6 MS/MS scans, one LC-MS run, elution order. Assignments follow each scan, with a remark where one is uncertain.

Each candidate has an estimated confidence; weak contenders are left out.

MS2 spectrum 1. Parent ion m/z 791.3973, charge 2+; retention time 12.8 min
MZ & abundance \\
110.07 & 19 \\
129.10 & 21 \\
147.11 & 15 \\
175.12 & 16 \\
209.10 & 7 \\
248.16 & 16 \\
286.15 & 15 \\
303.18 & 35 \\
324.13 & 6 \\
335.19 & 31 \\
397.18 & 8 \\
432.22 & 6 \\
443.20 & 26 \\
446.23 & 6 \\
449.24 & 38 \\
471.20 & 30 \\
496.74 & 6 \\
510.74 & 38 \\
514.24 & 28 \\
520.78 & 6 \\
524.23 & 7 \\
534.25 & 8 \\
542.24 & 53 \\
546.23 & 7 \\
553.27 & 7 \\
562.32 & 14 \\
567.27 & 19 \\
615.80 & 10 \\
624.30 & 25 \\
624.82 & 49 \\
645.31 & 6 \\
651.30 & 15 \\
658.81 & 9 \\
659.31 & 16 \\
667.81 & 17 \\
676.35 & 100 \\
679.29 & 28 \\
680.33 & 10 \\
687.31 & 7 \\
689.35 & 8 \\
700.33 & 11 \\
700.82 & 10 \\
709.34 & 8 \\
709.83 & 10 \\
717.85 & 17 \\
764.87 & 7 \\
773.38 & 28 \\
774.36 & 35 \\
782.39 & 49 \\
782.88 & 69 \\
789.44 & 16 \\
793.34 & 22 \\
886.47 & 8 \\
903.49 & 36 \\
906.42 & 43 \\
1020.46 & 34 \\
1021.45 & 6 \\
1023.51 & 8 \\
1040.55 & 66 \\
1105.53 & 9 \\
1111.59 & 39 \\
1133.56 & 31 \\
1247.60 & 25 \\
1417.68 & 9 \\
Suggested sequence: FGEHAHNININSTK [0.99]
Mods: none
Theoretical neutral mass: 1580.7696 Da
Mass error: +6.6 ppm
Matched intensity: 81%
Source protein: 3-oxoacyl-[acyl-carrier-protein] synthase 2 (Celly_1253, F0RGQ2)
Location: 324-337
Ion assignments: y6 = 676.35, p-NH3^2+ = 782.88, y9 = 1040.55, b5 = 542.24, p-H2O^2+ = 782.39, y11^2+ = 624.82, b8 = 906.42, y10 = 1111.59, y4 = 449.24, b9^2+ = 510.74, y8 = 903.49, b9 = 1020.46, b10 = 1133.56, y3 = 335.19, b4 = 471.20, b6 = 679.29, a5 = 514.24, a4 = 443.20, b11^2+ = 624.30, b11 = 1247.60, b7 = 793.34, y1-H2O = 129.10, b10^2+ = 567.27, imm. H = 110.07, y13^2+ = 717.85, b12^2+ = 667.81, y7 = 789.44, y2 = 248.16, a6 = 651.30, y1 = 147.11, y5 = 562.32, b13-NH3^2+ = 709.83, b12-H2O^2+ = 658.81, b13-H2O = 1417.68, y9-NH3 = 1023.51, b13-H2O^2+ = 709.34, b7^2+ = 397.18, y8-NH3 = 886.47, y12^2+ = 689.35, b5-H2O = 524.23, internal-HA = 209.10, internal-GEH = 324.13, y4-NH3 = 432.22, y9^2+ = 520.78

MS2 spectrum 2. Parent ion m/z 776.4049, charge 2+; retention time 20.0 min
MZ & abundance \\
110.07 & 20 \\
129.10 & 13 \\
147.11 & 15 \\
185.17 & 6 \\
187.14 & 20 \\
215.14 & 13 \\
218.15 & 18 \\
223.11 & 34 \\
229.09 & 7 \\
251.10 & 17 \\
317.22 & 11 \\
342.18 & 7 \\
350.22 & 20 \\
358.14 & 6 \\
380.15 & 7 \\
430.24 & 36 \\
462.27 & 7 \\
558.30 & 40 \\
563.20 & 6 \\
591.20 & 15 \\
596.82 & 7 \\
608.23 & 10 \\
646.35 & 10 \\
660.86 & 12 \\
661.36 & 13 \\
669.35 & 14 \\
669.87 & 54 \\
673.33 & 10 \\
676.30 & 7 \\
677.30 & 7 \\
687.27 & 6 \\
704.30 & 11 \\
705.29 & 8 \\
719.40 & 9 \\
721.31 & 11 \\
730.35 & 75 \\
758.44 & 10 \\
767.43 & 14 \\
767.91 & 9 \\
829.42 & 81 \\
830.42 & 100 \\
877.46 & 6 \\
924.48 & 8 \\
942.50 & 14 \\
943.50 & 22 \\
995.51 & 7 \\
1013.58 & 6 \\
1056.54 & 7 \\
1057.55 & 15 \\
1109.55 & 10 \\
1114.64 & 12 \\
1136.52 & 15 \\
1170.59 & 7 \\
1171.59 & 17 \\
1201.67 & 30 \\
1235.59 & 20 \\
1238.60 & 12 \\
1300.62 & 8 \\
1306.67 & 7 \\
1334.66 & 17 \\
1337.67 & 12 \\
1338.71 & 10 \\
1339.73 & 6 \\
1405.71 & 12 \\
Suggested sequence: TIVENAGGEGSVVVAK with a sodium ion in place of a proton (+21.982 Da); the site is not settled [0.90]
Source protein: Chaperonin GroEL (groEL, F0RCC5)
Location: 453-468
Ion assignments: a2 = 187.14, b13 = 1235.59, y2 = 218.15, b14 = 1334.66, b12 = 1136.52, y1 = 147.11, y14^2+ = 669.35, y1-H2O = 129.10, b2 = 215.14, y14 = 1337.67, y13 = 1238.60, y3 = 317.22, y12 = 1109.55, y10 = 924.48, a14 = 1306.67, y11 = 995.51

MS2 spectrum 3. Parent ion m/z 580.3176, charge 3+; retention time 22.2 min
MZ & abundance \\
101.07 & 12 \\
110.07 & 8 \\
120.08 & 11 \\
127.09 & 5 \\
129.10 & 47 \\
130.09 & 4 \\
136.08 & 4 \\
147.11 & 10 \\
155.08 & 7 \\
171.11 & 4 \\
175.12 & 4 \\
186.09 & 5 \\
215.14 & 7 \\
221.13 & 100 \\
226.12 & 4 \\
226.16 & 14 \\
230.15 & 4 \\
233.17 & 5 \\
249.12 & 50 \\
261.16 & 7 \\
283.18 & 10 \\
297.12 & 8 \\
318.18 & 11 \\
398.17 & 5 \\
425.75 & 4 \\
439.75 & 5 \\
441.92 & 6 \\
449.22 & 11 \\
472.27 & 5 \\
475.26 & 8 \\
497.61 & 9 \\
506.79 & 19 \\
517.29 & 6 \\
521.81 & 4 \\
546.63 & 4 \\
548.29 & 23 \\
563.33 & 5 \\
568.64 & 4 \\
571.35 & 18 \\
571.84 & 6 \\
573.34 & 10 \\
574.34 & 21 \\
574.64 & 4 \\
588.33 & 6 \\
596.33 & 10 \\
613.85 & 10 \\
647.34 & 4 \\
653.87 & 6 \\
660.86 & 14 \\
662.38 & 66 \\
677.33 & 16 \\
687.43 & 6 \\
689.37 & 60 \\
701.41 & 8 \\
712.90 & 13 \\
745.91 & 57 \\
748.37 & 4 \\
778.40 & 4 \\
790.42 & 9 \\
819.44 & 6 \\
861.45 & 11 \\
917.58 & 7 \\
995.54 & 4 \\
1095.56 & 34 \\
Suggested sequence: TFIGPKPHAIEVMGNK [0.99]
Mods: none
Theoretical neutral mass: 1737.9236 Da
Mass error: +4.2 ppm
Matched intensity: 65%
Source protein: Pyruvate carboxylase (Celly_2420, F0RHH1)
Location: 100-115
Ion assignments: a2 = 221.13, y13^2+ = 689.37, y14^2+ = 745.91, b2 = 249.12, y1-H2O = 129.10, y10 = 1095.56, y5 = 548.29, y6 = 677.33, internal-PK = 226.16, y12^2+ = 660.86, y8 = 861.45, imm. F = 120.08, y3 = 318.18, y4 = 449.22, y1 = 147.11, internal-GPK = 283.18, b11^2+ = 596.33, y7 = 790.42, y14^3+ = 497.61, b9^2+ = 475.26, imm. H = 110.07, internal-GP = 155.08, y2 = 261.16, y15^2+ = 819.44, internal-GP-CO = 127.09, b8^2+ = 439.75, y15^3+ = 546.63, y1-NH3 = 130.09, p-NH3^3+ = 574.64, internal-IG = 171.11

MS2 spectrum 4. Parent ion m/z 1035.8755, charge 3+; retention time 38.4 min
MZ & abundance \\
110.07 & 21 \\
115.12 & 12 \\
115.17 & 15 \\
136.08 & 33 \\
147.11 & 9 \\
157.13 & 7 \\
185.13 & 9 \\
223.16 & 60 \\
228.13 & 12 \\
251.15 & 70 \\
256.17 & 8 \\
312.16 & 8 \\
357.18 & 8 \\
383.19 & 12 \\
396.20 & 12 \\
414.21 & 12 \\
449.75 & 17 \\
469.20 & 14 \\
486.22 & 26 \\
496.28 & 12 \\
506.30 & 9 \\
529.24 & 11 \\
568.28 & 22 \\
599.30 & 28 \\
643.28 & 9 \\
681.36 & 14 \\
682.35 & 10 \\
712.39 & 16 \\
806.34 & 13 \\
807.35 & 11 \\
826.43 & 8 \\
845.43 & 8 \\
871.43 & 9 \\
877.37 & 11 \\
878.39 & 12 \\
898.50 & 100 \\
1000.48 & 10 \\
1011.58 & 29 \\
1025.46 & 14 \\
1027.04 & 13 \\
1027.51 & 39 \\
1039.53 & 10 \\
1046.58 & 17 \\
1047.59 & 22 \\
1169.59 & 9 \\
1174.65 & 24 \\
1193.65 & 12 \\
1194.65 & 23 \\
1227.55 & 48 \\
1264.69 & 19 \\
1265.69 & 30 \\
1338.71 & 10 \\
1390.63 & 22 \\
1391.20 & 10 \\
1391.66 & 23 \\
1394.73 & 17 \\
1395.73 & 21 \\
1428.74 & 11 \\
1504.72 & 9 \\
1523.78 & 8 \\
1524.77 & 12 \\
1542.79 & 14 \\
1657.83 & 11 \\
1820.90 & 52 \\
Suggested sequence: INEELINAQGSSVNIEGYYLPNQEVLAK [0.90]
Mods: none
Theoretical neutral mass: 3104.5666 Da
Mass error: +12.2 ppm
Matched intensity: 35%
Source protein: Isocitrate dehydrogenase [NADP] (Celly_0015, F0RFA8)
Location: 694-721
Ion assignments: y8 = 898.50, imm. Y = 136.08, y9 = 1011.58, b5 = 599.30, b4 = 486.22, y10 = 1174.65, internal-PNQEV = 568.28, y12 iso1 = 1395.73, y8^2+ = 449.75, y12 = 1394.73, b6 = 712.39, internal-PNQEVL = 681.36, b2 = 228.13, y13 iso1 = 1524.77, y9^2+ = 506.30, b11 = 1169.59, y1 = 147.11, b3 = 357.18, y13 = 1523.78, b7 = 826.43

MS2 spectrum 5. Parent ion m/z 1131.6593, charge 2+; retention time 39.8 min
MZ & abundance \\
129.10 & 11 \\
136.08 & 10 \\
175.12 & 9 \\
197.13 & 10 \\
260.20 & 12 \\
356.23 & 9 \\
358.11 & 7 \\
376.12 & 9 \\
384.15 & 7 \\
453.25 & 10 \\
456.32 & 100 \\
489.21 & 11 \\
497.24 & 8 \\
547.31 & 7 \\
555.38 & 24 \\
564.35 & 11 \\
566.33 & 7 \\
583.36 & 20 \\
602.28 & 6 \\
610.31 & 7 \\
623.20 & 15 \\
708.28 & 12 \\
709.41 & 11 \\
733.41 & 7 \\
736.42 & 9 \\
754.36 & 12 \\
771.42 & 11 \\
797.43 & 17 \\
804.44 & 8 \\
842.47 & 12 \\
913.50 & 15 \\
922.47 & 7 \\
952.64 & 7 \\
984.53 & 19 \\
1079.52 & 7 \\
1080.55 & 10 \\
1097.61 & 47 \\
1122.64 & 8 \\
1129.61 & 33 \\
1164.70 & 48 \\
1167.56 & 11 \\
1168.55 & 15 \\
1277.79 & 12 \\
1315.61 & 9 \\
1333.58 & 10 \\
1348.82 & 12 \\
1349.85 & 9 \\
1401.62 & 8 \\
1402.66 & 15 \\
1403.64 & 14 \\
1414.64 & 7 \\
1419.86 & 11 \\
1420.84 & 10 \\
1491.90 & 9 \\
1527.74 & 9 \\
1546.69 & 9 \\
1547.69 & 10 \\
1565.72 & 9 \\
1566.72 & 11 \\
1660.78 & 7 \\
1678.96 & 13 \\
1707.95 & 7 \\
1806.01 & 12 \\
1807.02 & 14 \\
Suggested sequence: KNINIGMAAALPDGNLIVPVIK selected as M+1 [0.99]
Mods: none
Theoretical neutral mass: 2260.2977 Da
Matched intensity: 54%
Source protein: Dihydrolipoamide acetyltransferase component of pyruvate dehydrogenase complex (Celly_0487, F0R9Z3)
Location: 303-324
Ion assignments: y4 = 456.32, y11 = 1164.70, b11 = 1097.61, y5 = 555.38, b5 = 583.36, b10 = 984.53, b16^2+ = 797.43, b9 = 913.50, b18 iso1 = 1807.02, y17 = 1678.96, y2 = 260.20, y13 = 1348.82, y12 = 1277.79, b8 = 842.47, b18 = 1806.01, y1-H2O = 129.10, b7 = 771.42, y14 = 1419.86, b4-NH3 = 453.25, internal-VP = 197.13, b3 = 356.23, p-NH3^2+ = 1122.64, internal-PDGNL = 497.24, b5-NH3 = 566.33, internal-PDGN = 384.15

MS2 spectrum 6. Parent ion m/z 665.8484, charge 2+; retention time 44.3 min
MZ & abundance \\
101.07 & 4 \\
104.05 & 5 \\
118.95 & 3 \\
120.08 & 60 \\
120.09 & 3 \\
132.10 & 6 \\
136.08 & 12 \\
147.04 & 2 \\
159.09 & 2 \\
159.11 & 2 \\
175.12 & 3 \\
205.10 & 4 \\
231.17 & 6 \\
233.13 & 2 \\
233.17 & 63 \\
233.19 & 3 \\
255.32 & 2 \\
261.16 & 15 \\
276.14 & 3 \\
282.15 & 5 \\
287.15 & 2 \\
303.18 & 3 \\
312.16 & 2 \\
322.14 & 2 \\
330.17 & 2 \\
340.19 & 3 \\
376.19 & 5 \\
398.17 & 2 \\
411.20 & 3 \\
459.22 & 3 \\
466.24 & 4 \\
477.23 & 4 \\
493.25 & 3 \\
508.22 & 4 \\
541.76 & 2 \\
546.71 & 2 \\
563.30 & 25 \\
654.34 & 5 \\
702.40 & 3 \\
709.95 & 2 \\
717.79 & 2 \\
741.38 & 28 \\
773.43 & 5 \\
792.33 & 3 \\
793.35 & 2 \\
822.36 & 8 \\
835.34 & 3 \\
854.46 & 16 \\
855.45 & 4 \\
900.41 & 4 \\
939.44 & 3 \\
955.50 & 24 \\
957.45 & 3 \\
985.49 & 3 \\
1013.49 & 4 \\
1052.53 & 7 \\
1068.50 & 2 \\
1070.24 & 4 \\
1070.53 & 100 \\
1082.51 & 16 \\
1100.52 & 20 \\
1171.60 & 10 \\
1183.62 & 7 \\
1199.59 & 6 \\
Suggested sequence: not identified

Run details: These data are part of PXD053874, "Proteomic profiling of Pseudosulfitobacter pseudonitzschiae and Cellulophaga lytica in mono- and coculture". Organisms in this study: Cellulophaga lytica and Pseudosulfitobacter pseudonitzschiae. The study examines how coculture on agar affects the proteomes of the marine bacteria Pseudosulfitobacter pseudonitzschiae SW and Cellulophaga lytica PlyA2, which interact through microbial hitchhiking. Monocultures of each strain and cocultures were grown on rich marine agar, with four biological replicate plates per condition, and analysed by label-free shotgun proteomics. Cells harvested from RMAR agar plates, lysed in SDS/DTT buffer by sonication, digested using protein aggregation capture on microparticles; nano-LC (nLC1000) Orbitrap Exploris 480 data-dependent MS/MS, label-free quantification with MaxQuant. Sample details: material: cells from agar colonies; medium: RMAR agar (1.2% agar). Digestion enzyme: trypsin. Mass spectrometer Orbitrap Exploris 480, fragmentation HCD.